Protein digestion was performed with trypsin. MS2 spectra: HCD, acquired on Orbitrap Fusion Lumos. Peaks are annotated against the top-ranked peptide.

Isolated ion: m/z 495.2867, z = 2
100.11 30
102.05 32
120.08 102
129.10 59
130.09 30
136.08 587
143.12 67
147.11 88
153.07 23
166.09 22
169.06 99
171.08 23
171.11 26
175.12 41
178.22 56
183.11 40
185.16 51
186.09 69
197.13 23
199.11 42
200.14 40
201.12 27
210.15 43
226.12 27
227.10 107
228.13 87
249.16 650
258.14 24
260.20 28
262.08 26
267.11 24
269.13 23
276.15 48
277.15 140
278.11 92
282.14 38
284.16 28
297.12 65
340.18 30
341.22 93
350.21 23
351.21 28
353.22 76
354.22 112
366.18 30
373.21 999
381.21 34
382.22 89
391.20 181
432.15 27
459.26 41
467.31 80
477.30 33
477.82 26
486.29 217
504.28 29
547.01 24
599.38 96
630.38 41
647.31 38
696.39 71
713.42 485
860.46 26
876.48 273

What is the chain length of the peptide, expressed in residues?
A total of 8 residues.

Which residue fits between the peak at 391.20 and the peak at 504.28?
It works out to 113.08, which fits leucine or isoleucine (L/I) (residue mass 113.08).

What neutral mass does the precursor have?
Neutral mass = 2 × (m/z − 1.00728) = 988.559 Da.

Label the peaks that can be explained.
y(1) 147.11
y(2) 276.15
y(3) 373.21
y(4) 486.29
y(5) 599.38
y(6) 713.42
y(7) 876.48
b(2) 277.15
b(3) 391.20
b(4) 504.28
y(1)-H2O 129.10
y(1)-NH3 130.09
y(2)-H2O 258.14
y(6)-NH3 696.39
a(2) 249.16
internal PE-CO 199.11
internal NL-CO 200.14
internal PE 227.10
internal NL 228.13
internal YN 278.11
internal LPE 340.18
internal NLL 341.22
imm(E) 102.05
imm(Y) 136.08

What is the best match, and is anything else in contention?
LYNLLPEK (99%)

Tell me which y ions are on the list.
y1, y2, y3, y4, y5, y6 and y7.

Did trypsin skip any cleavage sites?
No.

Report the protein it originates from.
Tyrosine aminotransferase (TAT, P17735), residues 185 to 192.

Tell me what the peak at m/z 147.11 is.
You are looking at y(1) at m/z 147.11, which corresponds to the last residue (K), charge 1+.